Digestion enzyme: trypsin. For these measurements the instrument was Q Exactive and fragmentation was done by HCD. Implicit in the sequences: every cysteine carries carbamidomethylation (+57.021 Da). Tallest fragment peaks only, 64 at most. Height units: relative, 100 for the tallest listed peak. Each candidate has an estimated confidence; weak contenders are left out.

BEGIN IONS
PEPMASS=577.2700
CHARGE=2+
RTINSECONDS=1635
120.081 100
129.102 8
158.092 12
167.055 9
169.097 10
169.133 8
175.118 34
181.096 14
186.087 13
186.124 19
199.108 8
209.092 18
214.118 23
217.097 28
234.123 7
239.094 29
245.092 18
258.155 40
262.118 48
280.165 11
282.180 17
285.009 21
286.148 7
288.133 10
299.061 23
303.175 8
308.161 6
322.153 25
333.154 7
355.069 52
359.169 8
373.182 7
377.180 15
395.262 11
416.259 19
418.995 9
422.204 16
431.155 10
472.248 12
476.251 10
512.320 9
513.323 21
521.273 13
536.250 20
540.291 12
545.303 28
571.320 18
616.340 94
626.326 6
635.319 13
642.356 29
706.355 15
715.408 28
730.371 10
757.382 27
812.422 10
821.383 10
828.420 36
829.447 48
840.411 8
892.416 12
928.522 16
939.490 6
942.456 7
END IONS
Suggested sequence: FNADAVVDM(+15.99)R [secure]
Modified residues: oxidation on M9; Monoisotopic mass: 1152.5234 Da; Cleavages seen: 7 of 9; Neutral mass: 1152.525 Da; Order taken from the database: F1-N2, V7-D8
Assignments: y1 (175.118), y2 (322.153), y4 (536.250), y5 (635.319), y6 (706.355), y7 (821.383), y8 (892.416), b2 (262.118), b3 (333.154), y1-NH3 (158.092), y2-CH4SO (258.155), y3-CH4SO (373.182), y4-CH4SO (472.248), y5-CH4SO (571.320), y6-CH4SO (642.356), y7-CH4SO (757.382), y8-CH4SO (828.420), y9-CH4SO (942.456), b2-NH3 (245.092), b4-NH3 (431.155), a2 (234.123), imm(F) (120.081)